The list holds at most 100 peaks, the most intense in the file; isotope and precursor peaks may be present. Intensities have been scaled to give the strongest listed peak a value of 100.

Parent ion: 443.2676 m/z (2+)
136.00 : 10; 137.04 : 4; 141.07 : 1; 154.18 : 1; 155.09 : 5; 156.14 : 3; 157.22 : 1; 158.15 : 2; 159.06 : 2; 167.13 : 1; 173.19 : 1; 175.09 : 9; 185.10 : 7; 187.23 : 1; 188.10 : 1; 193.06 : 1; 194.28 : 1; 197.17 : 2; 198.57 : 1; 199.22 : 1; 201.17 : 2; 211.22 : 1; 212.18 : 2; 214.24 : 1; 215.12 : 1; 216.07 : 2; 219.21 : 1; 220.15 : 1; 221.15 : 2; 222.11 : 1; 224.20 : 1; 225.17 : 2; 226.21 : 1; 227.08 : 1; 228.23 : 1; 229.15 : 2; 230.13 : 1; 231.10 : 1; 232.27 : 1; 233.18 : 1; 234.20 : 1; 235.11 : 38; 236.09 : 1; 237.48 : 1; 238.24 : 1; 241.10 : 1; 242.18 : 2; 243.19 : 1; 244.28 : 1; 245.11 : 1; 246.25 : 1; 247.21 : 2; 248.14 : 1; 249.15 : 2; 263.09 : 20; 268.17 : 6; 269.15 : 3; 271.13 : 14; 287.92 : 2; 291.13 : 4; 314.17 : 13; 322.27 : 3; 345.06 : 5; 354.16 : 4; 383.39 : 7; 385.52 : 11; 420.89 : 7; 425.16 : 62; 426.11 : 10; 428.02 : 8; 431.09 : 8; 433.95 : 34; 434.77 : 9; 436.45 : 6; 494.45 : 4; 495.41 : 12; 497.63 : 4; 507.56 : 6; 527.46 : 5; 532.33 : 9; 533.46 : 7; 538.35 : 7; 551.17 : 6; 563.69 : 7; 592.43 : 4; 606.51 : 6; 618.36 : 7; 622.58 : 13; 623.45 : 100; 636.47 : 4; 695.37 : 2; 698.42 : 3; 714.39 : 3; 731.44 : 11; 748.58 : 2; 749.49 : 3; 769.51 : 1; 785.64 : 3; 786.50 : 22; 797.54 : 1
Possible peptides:
- VYQNIIK[Label:13C(6)15N(2)]	0.98
Molecular formula: C35[13C]6H68N8[15N]2O11
Calculated monoisotopic mass: 884.5211 Da
Precursor error: -0.5 ppm
Intensity explained: 44%
Bonds covered: 5 of 6
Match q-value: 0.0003
Taxon: Staphylococcus aureus
Ions assigned: y5 = 623.45, a2 = 235.11, prec-18(2+) = 433.95, y6 = 786.50, b2 = 263.09, y4 = 495.41, b6 = 731.44, imm. Y = 136.00, b5 = 618.36, y2 = 268.17, y1 = 155.09, b6-17 = 714.39

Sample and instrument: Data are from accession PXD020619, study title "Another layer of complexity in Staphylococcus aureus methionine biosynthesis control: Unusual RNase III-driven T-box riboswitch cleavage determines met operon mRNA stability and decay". organism=Staphylococcus aureus subsp. aureus str. Newman. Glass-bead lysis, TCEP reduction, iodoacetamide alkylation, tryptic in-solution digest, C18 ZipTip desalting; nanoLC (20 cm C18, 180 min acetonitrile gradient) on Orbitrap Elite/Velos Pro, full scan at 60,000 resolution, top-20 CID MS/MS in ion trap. Conditions of this sample: strain: Newman; material: cells; medium: chemically defined medium without methionine; treatment: methionine addition after methionine deprivation; dose: 10 mM methionine. The digestion used trypsin. Expect fragment mass errors of up to 0.5 m/z.